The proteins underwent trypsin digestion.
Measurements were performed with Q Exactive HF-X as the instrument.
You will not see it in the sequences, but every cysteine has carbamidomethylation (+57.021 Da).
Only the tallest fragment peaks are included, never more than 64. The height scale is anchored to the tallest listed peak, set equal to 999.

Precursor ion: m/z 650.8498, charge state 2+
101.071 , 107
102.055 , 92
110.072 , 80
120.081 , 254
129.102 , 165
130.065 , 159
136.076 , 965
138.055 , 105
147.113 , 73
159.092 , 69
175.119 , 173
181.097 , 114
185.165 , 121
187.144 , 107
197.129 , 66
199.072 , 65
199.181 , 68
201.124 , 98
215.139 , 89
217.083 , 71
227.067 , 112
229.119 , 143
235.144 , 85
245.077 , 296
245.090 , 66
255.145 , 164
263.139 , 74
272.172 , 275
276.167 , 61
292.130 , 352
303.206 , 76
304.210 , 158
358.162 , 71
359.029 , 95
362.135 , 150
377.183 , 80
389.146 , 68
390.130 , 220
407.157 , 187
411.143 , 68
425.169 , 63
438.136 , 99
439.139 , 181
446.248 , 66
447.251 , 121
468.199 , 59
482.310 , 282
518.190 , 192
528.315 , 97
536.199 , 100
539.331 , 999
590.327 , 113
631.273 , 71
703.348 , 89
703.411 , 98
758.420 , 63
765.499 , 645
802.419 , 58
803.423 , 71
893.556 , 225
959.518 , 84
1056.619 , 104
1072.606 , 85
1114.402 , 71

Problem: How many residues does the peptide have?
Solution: Peptide length = 11 residues.

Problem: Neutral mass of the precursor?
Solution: With 1.00728 as the proton mass, (m/z − 1.00728) × 2 = 1299.685 Da.

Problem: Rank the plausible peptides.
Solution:
1. EDYQILGPLPR 0.99

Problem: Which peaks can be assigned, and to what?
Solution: 175.12 -> y(1)+; 272.17 -> y(2)+; 482.31 -> y(4)+; 539.33 -> y(5)+; 765.50 -> y(7)+; 893.56 -> y(8)+; 1056.62 -> y(9)+; 245.08 -> b(2)+; 536.20 -> b(4)+; 255.15 -> y(2)-NH3+; 227.07 -> b(2)-H2O+; 390.13 -> b(3)-H2O+; 518.19 -> b(4)-H2O+; 631.27 -> b(5)-H2O+; 102.06 -> a(1)+; 217.08 -> a(2)+; 292.13 -> internal YQ; 407.16 -> internal DYQ; 101.07 -> Imm-Q; 136.08 -> Imm-Y

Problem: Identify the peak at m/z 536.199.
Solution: It is b(4)+ at m/z 536.199: the first 4 residues (EDYQ), charge 1+.

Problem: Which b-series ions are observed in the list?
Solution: b2 and b4.